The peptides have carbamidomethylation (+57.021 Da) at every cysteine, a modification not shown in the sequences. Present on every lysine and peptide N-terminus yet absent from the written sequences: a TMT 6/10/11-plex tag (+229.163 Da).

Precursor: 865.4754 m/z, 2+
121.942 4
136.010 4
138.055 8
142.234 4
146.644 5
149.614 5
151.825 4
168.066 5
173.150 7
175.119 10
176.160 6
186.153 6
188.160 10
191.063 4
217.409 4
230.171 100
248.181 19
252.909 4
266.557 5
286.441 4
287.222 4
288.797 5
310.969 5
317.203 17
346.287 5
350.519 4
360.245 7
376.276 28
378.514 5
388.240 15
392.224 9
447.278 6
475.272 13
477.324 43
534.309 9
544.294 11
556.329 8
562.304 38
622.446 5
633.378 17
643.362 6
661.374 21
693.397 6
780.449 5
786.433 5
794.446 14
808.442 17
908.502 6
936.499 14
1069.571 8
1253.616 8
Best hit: SASSVFQTTDTK - 99%
Monoisotopic mass: 1728.9300 Da; Precursor mass error: +3.6 ppm; Bond coverage: 10 of 11; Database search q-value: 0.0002; Observed mass: 1728.936 Da; Peptide ends: one end was not made by the enzyme; Order not fixed by the main ion series: T9-D10
Annotated peaks:
230.171,tag ion
477.324,y2
562.304,b4
376.276,y1
661.374,b5
808.442,b6
633.378,a5
317.203,b1
388.240,b2
936.499,b7
794.446,y5
475.272,b3
544.294,b4-H2O
534.309,a4
1253.616,b10
1069.571,y7
360.245,a2
908.502,a7
643.362,b5-H2O
447.278,a3
693.397,y4
780.449,a6

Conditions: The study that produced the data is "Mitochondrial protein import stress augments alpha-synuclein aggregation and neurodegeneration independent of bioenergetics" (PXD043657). Sample from Mus musculus. Recorded for this sample: material: spinal cord, Triton X-100 insoluble fraction; extract: 0.5% Triton X-100 insoluble fraction. Proteolytic enzyme: trypsin. MS used: Orbitrap Fusion Lumos.